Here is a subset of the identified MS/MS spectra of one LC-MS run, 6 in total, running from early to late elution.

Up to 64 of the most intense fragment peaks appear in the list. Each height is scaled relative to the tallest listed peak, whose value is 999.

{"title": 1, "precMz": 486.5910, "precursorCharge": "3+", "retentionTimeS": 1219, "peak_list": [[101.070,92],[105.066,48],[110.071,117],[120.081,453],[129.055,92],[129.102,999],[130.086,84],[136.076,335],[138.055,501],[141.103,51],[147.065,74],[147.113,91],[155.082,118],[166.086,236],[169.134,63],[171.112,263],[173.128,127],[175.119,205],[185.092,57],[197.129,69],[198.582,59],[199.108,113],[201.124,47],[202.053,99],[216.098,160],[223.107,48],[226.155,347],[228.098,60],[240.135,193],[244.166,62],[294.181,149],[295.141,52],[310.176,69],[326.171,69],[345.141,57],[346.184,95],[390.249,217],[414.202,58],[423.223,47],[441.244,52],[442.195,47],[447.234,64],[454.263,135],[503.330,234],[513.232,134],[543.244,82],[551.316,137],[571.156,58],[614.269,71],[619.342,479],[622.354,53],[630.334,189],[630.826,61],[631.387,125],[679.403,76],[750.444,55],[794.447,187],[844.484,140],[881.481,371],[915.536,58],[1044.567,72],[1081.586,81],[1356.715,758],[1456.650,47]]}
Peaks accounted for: y1+ +F at 166.086, y2+ +K at 294.181, y3+ +E at 423.223, y5+ +PV at 619.342, y5++ at 310.176, y7+ +PK at 844.484, y8+ +A at 915.536, y9+ +E at 1044.567, y11++ +SQ at 630.334, y12+ +P at 1356.715, b2+ +TP at 199.108, b4+ +SQ at 414.202, b5+ +E at 543.244, b6+ +A at 614.269, a2+ at 171.112, PVE internal at 326.171, SQE internal at 345.141, PSQE internal at 442.195, KPVE internal at 454.263, PSQEA internal at 513.232, PKPVE internal at 551.316, imm Q at 101.070, imm F at 120.081
Putative peptide: TPSQEAPKPVEKF 0.99
Source protein: Uncharacterized protein (SMACR_06571, A0A8S8ZXA8); Location: 447-459
Probable second peptide in the scan: AM(ox)GTSLSYQISKR, charge 3, m/z 486.58; its peaks: y1+ at 175.119, y3+ at 390.249, y4+ at 503.330, y5+ at 631.387, y6+ at 794.447, y7+ at 881.481

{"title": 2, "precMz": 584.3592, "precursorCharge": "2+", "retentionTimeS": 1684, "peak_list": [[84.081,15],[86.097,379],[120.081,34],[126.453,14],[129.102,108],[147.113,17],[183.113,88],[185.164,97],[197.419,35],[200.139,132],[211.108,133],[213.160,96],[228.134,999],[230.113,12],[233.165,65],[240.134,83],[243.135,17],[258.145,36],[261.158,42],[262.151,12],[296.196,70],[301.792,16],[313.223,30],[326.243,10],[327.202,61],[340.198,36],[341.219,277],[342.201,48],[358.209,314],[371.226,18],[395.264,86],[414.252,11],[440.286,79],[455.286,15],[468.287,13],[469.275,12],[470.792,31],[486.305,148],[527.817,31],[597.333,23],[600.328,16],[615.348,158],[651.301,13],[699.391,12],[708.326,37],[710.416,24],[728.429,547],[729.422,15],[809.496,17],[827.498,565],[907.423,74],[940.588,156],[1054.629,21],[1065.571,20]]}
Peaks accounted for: y1+ +K at 147.113, y2+ +N at 261.158, y3+ +P at 358.209, y4+ +K at 486.305, y5+ +E at 615.348, y6+ +I at 728.429, y7+ +V at 827.498, y7++ at 414.252, y8+ +I at 940.588, y8++ at 470.792, y9+ +N at 1054.629, y9++ at 527.817, b2+ +LN at 228.134, b3+ +I at 341.219, b4+ +V at 440.286, y1-H2O+ at 129.102, y3-H2O+ at 340.198, y4-NH3+ at 469.275, y5-H2O+ at 597.333, y6-H2O+ at 710.416, y7-H2O+ at 809.496, b2-NH3+ at 211.108, a2+ at 200.139, a3+ at 313.223, IV-CO internal at 185.164, IV internal at 213.160, EK-H2O internal at 240.134, IE internal at 243.135, EK internal at 258.145, IVI internal at 326.243, NIV internal at 327.202, VIE internal at 342.201, IEK internal at 371.226, IVIE internal at 455.286, imm K-NH3 at 84.081, imm L/I at 86.097
Putative peptide: LNIVIEKPNK 0.99
Source protein: Mitochondrial acidic protein MAM33 (SMACR_06428, A0A8S8ZDT6); Location: 163-172

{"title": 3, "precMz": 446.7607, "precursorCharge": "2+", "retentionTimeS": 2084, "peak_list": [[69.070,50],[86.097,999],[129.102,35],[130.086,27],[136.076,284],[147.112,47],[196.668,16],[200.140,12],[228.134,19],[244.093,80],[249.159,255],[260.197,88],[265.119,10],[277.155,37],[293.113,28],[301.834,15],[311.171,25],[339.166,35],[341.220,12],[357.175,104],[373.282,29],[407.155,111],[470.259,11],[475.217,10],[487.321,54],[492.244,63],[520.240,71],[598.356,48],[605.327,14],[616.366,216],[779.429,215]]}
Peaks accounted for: y1+ +K at 147.112, y2+ +L at 260.197, y3+ +I at 373.282, y4+ +N at 487.321, y5+ +E at 616.366, y6+ +Y at 779.429, b2+ +IY at 277.155, b4+ +EN at 520.240, y1-H2O+ at 129.102, y1-NH3+ at 130.086, y5-H2O+ at 598.356, a2+ at 249.159, a4+ at 492.244, NI-CO internal at 200.140, NI internal at 228.134, EN internal at 244.093, YE-CO internal at 265.119, YE internal at 293.113, ENI-H2O internal at 339.166, NIL internal at 341.220, ENI internal at 357.175, YEN internal at 407.155, ENIL internal at 470.259, imm L/I at 86.097, imm Y at 136.076
Putative peptide: IYENILK 0.99
Source protein: cAMP-dependent protein kinase (SMACR_07080, A0A8S8ZHK5); Location: 427-433

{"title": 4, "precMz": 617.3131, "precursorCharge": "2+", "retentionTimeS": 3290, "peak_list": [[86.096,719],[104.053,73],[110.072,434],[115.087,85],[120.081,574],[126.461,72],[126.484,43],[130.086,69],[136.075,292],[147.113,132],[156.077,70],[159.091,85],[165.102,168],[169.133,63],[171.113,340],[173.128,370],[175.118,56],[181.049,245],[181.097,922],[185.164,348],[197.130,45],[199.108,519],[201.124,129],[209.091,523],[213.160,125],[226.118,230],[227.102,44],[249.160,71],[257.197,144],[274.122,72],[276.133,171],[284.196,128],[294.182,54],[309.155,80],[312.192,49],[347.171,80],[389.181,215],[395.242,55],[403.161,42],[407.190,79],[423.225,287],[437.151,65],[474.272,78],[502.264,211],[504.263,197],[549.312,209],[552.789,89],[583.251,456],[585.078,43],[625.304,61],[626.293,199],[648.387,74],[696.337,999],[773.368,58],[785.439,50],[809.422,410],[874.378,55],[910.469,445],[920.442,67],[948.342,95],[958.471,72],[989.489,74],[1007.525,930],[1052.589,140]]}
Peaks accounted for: y1+ +K at 147.113, y3+ +FE at 423.225, y4+ +C(cam) at 583.251, y5+ +L at 696.337, y6+ +I at 809.422, y7+ +T at 910.469, y8+ +P at 1007.525, y8++ at 504.263, y9++ +P at 552.789, b2+ +EP at 227.102, b8+ at 958.471, y1-NH3+ at 130.086, b2-H2O+ at 209.091, b4-H2O+ at 407.190, a2+ at 199.108, LC(cam) internal at 274.122, PTI-H2O internal at 294.182, PTI internal at 312.192, C(cam)FE internal at 437.151, imm L/I at 86.096, imm F at 120.081
Putative peptide: EPPTILC(cam)FEK 0.99
Source protein: Stress-response A/B barrel domain-containing protein (SMACR_02890, A0A8S8ZNL7); Location: 106-115

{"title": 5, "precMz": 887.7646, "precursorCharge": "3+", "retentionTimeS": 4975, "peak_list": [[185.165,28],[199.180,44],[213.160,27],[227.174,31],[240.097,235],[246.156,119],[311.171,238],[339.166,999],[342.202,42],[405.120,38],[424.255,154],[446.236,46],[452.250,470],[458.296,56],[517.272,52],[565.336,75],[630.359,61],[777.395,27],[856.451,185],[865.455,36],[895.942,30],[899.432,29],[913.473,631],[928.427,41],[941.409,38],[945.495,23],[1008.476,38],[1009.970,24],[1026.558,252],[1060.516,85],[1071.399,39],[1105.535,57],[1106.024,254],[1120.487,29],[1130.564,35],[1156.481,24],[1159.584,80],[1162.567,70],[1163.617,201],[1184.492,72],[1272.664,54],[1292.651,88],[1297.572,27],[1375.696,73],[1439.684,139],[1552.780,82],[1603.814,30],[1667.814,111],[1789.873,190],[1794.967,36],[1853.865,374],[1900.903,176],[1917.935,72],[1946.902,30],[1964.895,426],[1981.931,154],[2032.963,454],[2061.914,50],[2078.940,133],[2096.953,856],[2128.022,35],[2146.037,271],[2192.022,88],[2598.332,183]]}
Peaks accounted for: y2+ +AR at 246.156, y4+ +AE at 446.236, y5+ +A at 517.272, y6+ +L at 630.359, y8+ +PE at 856.451, y9+ +G at 913.473, y10+ +L at 1026.558, y11+ +H at 1163.617, y12+ +E at 1292.651, y13+ +M(ox) at 1439.684, y14+ +I at 1552.780, y15+ +D at 1667.814, y17+ +GE at 1853.865, y18+ +Q at 1981.931, y19+ +D at 2096.953, b2+ +(pyro)-QQ at 240.097, b3+ +V at 339.166, b4+ +L at 452.250, b5+ +L at 565.336, y13-CH4SO+ at 1375.696, y15-CH4SO+ at 1603.814, y17-CH4SO+ at 1789.873, y18-CH4SO+ at 1917.935, y18-NH3+ at 1964.895, y19-CH4SO+ at 2032.963, y19-H2O+ at 2078.940, y20-CH4SO+ at 2146.037, y20-H2O+ at 2192.022, a3+ at 311.171, a4+ at 424.255, VL-CO internal at 185.165, LL-CO internal at 199.180, VL internal at 213.160, LL internal at 227.174, LLD internal at 342.202
Putative peptide: (pyro)-QQVLLDQGEDIM(ox)EHLGPELAAEAR 0.99
Source protein: HECT-type E3 ubiquitin transferase (SMACR_06263, A0A8S8ZDN5); Location: 2981-3004

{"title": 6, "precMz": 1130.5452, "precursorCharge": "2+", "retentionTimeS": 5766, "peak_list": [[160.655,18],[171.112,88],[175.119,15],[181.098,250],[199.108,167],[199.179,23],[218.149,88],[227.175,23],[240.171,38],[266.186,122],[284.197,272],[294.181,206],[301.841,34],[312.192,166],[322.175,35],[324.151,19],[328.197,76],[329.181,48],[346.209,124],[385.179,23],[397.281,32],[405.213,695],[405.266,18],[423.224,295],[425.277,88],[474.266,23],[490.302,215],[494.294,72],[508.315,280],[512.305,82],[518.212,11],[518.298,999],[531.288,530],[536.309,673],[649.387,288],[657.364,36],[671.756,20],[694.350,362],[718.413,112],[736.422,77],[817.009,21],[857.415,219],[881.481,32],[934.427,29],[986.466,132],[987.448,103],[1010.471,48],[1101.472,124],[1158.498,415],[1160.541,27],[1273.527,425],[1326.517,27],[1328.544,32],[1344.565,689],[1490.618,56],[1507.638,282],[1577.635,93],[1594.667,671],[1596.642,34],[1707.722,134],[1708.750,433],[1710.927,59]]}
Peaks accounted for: y2+ +AK at 218.149, y3+ +Q at 346.209, y4+ +Q at 474.266, y5+ +G at 531.288, y6+ +Y at 694.350, y7+ +Y at 857.415, y8+ +E at 986.466, y9+ +D at 1101.472, y10+ +G at 1158.498, y11+ +D at 1273.527, y12+ +A at 1344.565, y13+ +Y at 1507.638, y14+ +S at 1594.667, y15+ +L at 1707.722, y3-H2O+ at 328.197, y3-NH3+ at 329.181, y13-NH3+ at 1490.618, y14-NH3+ at 1577.635, b3-NH3+ at 322.175, b4-NH3+ at 423.224, b5-NH3+ at 536.309, b6-NH3+ at 649.387, b7-NH3+ at 736.422, PT-CO internal at 171.112, PT-H2O internal at 181.098, PT internal at 199.108, IL-CO internal at 199.179, IL internal at 227.175, IPT-H2O internal at 294.181, IPT internal at 312.192, GQQA internal at 385.179, IPTI internal at 425.277, PTILS internal at 512.305
Putative peptide: QIPTILSYADGDEYYGQQAK 0.99
Source protein: Ribosome-associated complex subunit SSZ1 (SMACR_01370, A0A8S8ZW18); Location: 46-65

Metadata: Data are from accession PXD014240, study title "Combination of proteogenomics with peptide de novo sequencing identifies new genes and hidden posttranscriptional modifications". Organism(s): Sordaria macrospora. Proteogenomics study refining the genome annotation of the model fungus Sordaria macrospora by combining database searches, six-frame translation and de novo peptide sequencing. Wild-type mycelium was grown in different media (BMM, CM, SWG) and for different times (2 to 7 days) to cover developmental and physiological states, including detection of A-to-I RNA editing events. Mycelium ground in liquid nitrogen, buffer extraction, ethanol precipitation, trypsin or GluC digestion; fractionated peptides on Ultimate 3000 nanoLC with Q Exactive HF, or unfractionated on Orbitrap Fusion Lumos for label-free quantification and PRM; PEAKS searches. Sample conditions: strain: R19027 (wild type); genotype: wild type; genome: PRJNA391581; material: mycelium; time: 7 days; medium: BMM liquid medium; method: trypsin digestion, pH 8. The peptides result from digestion with trypsin.